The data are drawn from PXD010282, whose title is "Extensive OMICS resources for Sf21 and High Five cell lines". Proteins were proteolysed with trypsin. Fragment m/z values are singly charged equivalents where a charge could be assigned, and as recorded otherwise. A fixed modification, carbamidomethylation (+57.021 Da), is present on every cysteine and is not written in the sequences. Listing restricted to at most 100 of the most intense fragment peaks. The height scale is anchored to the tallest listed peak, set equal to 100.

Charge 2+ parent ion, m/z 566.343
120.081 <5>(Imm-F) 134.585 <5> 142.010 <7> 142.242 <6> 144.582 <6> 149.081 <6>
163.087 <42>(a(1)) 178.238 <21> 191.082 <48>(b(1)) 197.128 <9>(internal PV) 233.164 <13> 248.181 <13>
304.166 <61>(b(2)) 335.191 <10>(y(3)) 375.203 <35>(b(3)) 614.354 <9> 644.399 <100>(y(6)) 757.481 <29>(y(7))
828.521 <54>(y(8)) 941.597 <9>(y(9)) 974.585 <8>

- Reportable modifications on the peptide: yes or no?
  Yes, specifically carbamylation on the N-terminus.

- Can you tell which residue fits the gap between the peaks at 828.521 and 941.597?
  The observed gap, 113.076, agrees with the residue mass of leucine or isoleucine (L/I), 113.084.

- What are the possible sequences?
  - (carb)-FLALPVITSK 0.90

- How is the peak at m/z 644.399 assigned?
  m/z: 644.399 | Ion: y(6) | Description: the last 6 residues (PVITSK), charge 1+

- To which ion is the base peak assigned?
  Ion: y(6). m/z: 644.399. Corresponds to the last 6 residues (PVITSK), charge 1+.

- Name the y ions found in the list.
  y3, y6, y7, y8 and y9.

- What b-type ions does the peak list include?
  b1, b2 and b3.